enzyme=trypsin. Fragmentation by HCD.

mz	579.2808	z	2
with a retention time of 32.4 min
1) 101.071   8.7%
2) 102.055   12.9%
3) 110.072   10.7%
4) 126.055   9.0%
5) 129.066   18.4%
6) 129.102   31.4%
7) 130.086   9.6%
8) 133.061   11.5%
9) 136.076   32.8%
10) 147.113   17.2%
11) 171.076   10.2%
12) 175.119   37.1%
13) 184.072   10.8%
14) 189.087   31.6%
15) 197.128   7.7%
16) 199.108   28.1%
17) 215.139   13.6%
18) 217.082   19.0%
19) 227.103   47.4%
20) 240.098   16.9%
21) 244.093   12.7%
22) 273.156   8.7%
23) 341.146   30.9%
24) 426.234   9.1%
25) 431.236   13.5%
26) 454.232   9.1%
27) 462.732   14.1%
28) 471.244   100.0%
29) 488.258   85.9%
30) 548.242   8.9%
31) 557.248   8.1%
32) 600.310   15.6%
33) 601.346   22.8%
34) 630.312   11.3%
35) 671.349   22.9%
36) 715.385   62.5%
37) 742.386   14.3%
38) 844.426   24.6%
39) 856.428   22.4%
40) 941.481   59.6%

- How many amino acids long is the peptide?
  The peptide is 12 residues long.

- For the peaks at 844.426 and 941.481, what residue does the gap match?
  Difference 97.055, in line with proline (P) (residue mass 97.053).

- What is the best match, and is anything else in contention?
  SEPQ[Deamidated]NLGGAAGR [confident]

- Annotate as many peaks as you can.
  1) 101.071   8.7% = internal GA-CO
2) 102.055   12.9% = E immonium
3) 110.072   10.7% = ?
4) 126.055   9.0% = ?
5) 129.066   18.4% = internal GA
6) 129.102   31.4% = ?
7) 130.086   9.6% = ?
8) 133.061   11.5% = ?
9) 136.076   32.8% = ?
10) 147.113   17.2% = ?
11) 171.076   10.2% = ?
12) 175.119   37.1% = y1
13) 184.072   10.8% = ?
14) 189.087   31.6% = a2
15) 197.128   7.7% = ?
16) 199.108   28.1% = internal EP-CO
17) 215.139   13.6% = ?
18) 217.082   19.0% = b2
19) 227.103   47.4% = internal EP
20) 240.098   16.9% = ?
21) 244.093   12.7% = internal Q[Deamidated]N
22) 273.156   8.7% = ?
23) 341.146   30.9% = internal PQ[Deamidated]N
24) 426.234   9.1% = ?
25) 431.236   13.5% = y5
26) 454.232   9.1% = internal PQ[Deamidated]NL
27) 462.732   14.1% = y10-NH3++
28) 471.244   100.0% = y10++
29) 488.258   85.9% = y6
30) 548.242   8.9% = ?
31) 557.248   8.1% = ?
32) 600.310   15.6% = ?
33) 601.346   22.8% = y7
34) 630.312   11.3% = ?
35) 671.349   22.9% = ?
36) 715.385   62.5% = y8
37) 742.386   14.3% = ?
38) 844.426   24.6% = y9
39) 856.428   22.4% = ?
40) 941.481   59.6% = y10

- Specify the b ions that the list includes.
  b2.